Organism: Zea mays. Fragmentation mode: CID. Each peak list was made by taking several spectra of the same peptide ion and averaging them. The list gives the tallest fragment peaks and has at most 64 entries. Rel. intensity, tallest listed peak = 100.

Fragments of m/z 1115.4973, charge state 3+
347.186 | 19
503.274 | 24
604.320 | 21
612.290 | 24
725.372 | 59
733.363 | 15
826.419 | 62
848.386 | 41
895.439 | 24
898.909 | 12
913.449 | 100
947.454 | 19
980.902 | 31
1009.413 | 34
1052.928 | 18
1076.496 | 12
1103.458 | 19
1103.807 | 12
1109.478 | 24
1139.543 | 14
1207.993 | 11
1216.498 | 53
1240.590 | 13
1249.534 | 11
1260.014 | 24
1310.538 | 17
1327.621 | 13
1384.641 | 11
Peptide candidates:
1. APDLSQITSPETSGPGQEDNDEEVDETGVEAK: 90%
PTMs: none; Explained intensity: 95%; Bonds covered: 15 of 31
Fragment ions:
347.186 | 19 <y3>
503.274 | 24 <y5>
604.320 | 21 <y6>
612.290 | 24 <b6>
725.372 | 59 <b7>
733.363 | 15 <y7>
826.419 | 62 <b8>
848.386 | 41 <y8>
895.439 | 24 <b9-H2O>
898.909 | 12 <?>
913.449 | 100 <b9>
947.454 | 19 <y9>
980.902 | 31 <y18²⁺>
1009.413 | 34 <y19²⁺>
1052.928 | 18 <y20²⁺>
1076.496 | 12 <y10>
1103.458 | 19 <y21²⁺>
1103.807 | 12 <?>
1109.478 | 24 <precursor-H2O³⁺>
1139.543 | 14 <b11>
1207.993 | 11 <y23-NH3²⁺>
1216.498 | 53 <y23²⁺>
1240.590 | 13 <b12>
1249.534 | 11 <?>
1260.014 | 24 <y24²⁺>
1310.538 | 17 <y25²⁺>
1327.621 | 13 <b13>
1384.641 | 11 <b14>